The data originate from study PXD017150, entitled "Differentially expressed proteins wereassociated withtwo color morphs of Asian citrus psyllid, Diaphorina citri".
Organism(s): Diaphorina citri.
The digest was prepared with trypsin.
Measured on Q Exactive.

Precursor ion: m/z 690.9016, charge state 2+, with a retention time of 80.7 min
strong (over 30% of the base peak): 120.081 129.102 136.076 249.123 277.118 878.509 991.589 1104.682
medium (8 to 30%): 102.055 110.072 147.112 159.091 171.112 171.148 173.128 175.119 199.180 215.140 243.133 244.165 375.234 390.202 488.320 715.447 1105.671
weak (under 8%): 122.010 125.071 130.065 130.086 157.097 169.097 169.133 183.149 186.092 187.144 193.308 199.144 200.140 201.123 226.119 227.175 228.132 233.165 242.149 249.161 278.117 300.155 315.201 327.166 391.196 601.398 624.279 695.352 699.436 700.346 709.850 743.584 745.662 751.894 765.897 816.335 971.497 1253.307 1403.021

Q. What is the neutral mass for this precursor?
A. The expression (m/z − 1.00728) × 2 evaluates to 1379.789 Da.

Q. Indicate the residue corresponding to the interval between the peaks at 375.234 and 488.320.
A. The spacing of 113.086 matches leucine or isoleucine (L/I), whose residue mass is 113.084.

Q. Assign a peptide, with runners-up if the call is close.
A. FEIIYNLLSLR - almost certain, 99%

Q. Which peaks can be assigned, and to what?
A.
mz,ion
102.055,imm. E
120.081,imm. F
136.076,imm. Y
173.128,int. LS-CO
175.119,y_1
199.180,int. II-CO
200.140,int. NL-CO
201.123,int. LS
215.140,int. EI-CO
227.175,int. II
228.132,int. NL
243.133,int. EI
249.123,a_2
277.118,b_2
375.234,y_3
390.202,b_3
391.196,int. IYN
488.320,y_4
601.398,y_5
715.447,y_6
878.509,y_7
991.589,y_8
1104.682,y_9

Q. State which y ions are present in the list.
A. y1, y3, y4, y5, y6, y7, y8 and y9.

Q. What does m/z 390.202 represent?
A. m/z 390.202 is identified as b_3, representing the first 3 residues (FEI), charge 1+.

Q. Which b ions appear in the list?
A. b2 and b3.